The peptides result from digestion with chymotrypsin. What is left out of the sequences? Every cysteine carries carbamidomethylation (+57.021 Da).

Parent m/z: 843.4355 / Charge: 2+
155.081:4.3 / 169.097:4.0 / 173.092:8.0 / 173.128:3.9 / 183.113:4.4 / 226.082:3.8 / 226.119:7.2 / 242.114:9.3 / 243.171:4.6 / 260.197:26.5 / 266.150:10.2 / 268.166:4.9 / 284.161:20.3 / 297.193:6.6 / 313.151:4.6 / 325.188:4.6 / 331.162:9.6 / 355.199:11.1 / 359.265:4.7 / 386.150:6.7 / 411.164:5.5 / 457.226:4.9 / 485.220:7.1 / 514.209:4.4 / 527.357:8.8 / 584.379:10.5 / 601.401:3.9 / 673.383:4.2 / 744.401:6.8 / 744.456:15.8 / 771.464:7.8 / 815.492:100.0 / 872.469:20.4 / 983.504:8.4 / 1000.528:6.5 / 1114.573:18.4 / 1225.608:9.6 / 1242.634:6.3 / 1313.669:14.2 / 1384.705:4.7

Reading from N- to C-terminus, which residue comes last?
Leucine or isoleucine, L/I.

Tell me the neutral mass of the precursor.
Take the m/z, subtract 1.00728, multiply what remains by 2, and you get 1684.856 Da.

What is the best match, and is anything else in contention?
LSTAAQNQGACGPAVKL (confidence 99%)

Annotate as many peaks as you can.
[(260.197, "y2"), (359.265, "y3"), (527.357, "y5"), (584.379, "y6"), (872.469, "y9"), (1000.528, "y10"), (1114.573, "y11"), (1242.634, "y12"), (1313.669, "y13"), (1384.705, "y14"), (243.171, "y2-NH3"), (983.504, "y10-NH3"), (1225.608, "y12-NH3"), (183.113, "b2-H2O"), (284.161, "b3-H2O"), (355.199, "b4-H2O"), (173.128, "a2"), (155.081, "internal-GP"), (169.097, "internal-PA"), (173.092, "internal-TA"), (226.119, "internal-GPA"), (268.166, "internal-PAV"), (325.188, "internal-GPAV"), (331.162, "internal-STAA"), (386.150, "internal-ACGP")]